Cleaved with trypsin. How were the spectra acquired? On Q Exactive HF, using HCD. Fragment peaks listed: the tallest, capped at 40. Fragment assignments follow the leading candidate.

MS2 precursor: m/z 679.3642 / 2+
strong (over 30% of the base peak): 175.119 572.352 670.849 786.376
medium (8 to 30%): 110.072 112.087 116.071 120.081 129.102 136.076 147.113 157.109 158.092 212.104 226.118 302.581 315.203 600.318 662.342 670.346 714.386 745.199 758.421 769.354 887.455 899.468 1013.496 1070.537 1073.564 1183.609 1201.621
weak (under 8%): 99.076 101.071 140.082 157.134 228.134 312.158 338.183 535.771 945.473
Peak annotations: [(175.119, "y1 +R"), (945.473, "y8"), (1073.564, "y9 +K"), (1201.621, "y10 +Q"), (1183.609, "b10"), (157.109, "y1-H2O"), (158.092, "y1-NH3"), (670.849, "p-NH3(2+)"), (101.071, "imm Q"), (112.087, "imm R-NH3")]
Proposed sequence: RQKEEELQAAR (likely)